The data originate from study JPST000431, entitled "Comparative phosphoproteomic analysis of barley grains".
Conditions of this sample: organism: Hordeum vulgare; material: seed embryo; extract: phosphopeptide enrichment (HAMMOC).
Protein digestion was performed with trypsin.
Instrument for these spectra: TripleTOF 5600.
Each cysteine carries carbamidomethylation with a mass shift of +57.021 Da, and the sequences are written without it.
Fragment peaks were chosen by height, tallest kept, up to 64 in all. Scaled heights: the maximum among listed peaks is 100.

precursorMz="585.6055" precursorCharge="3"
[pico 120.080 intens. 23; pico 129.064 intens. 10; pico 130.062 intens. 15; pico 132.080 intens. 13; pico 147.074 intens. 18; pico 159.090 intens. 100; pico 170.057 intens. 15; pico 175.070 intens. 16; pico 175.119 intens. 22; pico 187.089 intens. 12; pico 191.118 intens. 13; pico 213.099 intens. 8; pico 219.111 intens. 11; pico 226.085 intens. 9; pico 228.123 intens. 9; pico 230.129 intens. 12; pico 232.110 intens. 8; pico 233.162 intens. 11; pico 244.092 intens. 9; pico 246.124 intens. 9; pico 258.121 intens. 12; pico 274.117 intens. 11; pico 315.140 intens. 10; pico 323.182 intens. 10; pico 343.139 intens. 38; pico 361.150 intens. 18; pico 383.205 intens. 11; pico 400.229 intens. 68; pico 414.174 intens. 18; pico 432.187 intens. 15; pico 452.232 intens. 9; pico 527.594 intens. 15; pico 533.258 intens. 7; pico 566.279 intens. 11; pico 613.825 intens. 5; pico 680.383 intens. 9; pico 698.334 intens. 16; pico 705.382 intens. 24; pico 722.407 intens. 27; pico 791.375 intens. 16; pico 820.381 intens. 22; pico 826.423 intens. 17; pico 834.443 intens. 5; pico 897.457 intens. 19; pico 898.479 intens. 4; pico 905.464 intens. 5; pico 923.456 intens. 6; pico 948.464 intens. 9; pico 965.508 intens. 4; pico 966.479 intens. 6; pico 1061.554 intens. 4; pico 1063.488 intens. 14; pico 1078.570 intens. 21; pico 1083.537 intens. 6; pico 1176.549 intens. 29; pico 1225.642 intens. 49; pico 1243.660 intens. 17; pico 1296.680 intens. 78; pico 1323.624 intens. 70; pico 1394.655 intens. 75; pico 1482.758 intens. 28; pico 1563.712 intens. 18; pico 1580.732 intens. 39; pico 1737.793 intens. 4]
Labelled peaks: 159.09 is immonium W, 1296.68 is y11-H3PO4, 1394.66 is y11, 1323.62 is y10, 400.23 is y3, 1225.64 is y10-H3PO4, 1580.73 is y12, 343.14 is b3-H2O, 1176.55 is y9, 1482.76 is y12-H3PO4, 722.41 is y6-H3PO4, 120.08 is immonium F, 175.12 is y1, 820.38 is y6, 1078.57 is y9-H3PO4, 1563.71 is y12-NH3, 361.15 is b3, 414.17 is b4-H2O, 147.07 is a2, 175.07 is b2, 432.19 is b4, 191.12 is internal-AF-CO, 230.13 is internal-WA-CO, 258.12 is internal-WA, 383.21 is y3-NH3, 219.11 is internal-AF, 274.12 is internal-SW, 244.09 is internal-NE, 246.12 is internal-SW-CO
Putative peptide: SSWAFLNEPRS(+79.97)PQR (prob. 99%)
Mods: phosphorylation on S11
Elemental formula: C74H112N23O25P
Precursor mass error: +0.5 ppm
Bonds covered: 7 of 13
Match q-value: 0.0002